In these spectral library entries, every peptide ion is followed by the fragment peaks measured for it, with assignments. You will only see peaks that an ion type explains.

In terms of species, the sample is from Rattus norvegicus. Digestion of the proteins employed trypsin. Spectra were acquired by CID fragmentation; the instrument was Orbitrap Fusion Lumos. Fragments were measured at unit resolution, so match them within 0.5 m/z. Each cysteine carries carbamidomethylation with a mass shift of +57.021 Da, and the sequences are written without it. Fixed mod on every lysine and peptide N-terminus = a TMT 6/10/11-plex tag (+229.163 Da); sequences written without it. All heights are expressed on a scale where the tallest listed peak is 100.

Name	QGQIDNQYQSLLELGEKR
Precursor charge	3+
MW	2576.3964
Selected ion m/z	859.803
543.33 <25.5> b3, 701.59 <24.7> y10^2, 771.40 <83.2> b5, 772.39 <22.0> b5 M+1, 846.96 <18.5> y12^2,
854.16 <20.5> precursor-18^3, 904.22 <100.0> y13^2, 960.69 <20.9> y6, 961.77 <28.7> y14^2, 1013.59 <40.5> b7,
1073.76 <26.1> y7, 1110.97 <48.3> y17^2
How sure: 0.99

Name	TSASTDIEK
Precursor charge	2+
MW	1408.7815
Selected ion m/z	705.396
376.35 <33.1> y1, 489.36 <26.9> b3, 505.25 <22.6> y2, 576.38 <17.0> b4, 618.38 <96.7> y3,
619.24 <13.5> y3 M+1, 677.36 <15.4> b5, 696.44 <84.8> precursor-18^2, 733.46 <14.6> y4, 792.32 <100.0> b6,
905.36 <17.7> b7, 921.38 <27.1> y6, 1034.51 <39.6> b8, 1079.61 <37.3> y8
How sure: 0.99

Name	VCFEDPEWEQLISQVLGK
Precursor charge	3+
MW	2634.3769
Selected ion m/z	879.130
376.27 <6.2> y1, 415.33 <3.8> y2-18, 433.30 <24.2> y2, 546.39 <15.1> y3, 645.40 <5.3> y4,
711.42 <2.7> b9^2, 765.29 <3.9> b4, 773.45 <5.0> y5, 832.02 <23.3> b11^2, 888.49 <19.6> b12^2,
922.97 <3.2> b13-18^2, 996.23 <4.9> b14^2, 1036.44 <4.0> b15-18^2, 1045.73 <100.0> b15^2, 1102.23 <42.3> b16^2,
1106.65 <3.8> b7, 1130.75 <13.2> b17^2, 1292.64 <2.9> b8, 1775.86 <3.2> b12
How sure: 0.99

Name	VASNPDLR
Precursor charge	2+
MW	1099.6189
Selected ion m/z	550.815
175.18 <2.8> y1, 271.16 <3.2> y2-17, 288.22 <69.0> y2, 301.30 <1.1> a1, 329.22 <2.4> b1,
400.25 <1.8> b2, 487.32 <1.0> b3, 541.84 <5.3> precursor-18^2, 601.39 <4.9> b4, 772.41 <3.5> y7,
813.43 <100.0> b6, 926.59 <1.1> b7
How sure: 0.99